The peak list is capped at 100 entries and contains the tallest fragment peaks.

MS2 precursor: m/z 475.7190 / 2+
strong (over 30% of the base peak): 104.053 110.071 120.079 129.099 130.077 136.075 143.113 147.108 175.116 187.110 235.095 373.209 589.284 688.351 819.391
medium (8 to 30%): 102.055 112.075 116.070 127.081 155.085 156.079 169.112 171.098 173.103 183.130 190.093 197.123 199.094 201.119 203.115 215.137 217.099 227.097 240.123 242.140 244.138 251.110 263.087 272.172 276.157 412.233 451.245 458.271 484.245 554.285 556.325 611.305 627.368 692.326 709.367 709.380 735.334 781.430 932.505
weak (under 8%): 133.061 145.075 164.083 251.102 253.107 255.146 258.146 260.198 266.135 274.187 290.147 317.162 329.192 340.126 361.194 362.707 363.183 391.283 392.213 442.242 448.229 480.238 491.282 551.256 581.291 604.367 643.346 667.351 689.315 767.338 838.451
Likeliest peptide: MMVSEPEK
Confidence: 99%
PTMs: none
Chemical formula: C39H67N9O14S2
Precursor error: -1.5 ppm
Intensity explained: 23%
Bond coverage: 5 of 7
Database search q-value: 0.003
Peptide ends: one end was not made by the enzyme
Stretches of unproven order: S4-E5, E7-K8
What each peak is: y2+ 276.157 | y3+ 373.209 | y5+ 589.284 | y6+ 688.351 | y7+ 819.391 | b2+ 263.087 | y2-H2O+ 258.146 | y4-H2O+ 484.245 | a2+ 235.095 | immonium E 102.055 | immonium M 104.053

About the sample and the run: Enzyme used for proteolysis: trypsin.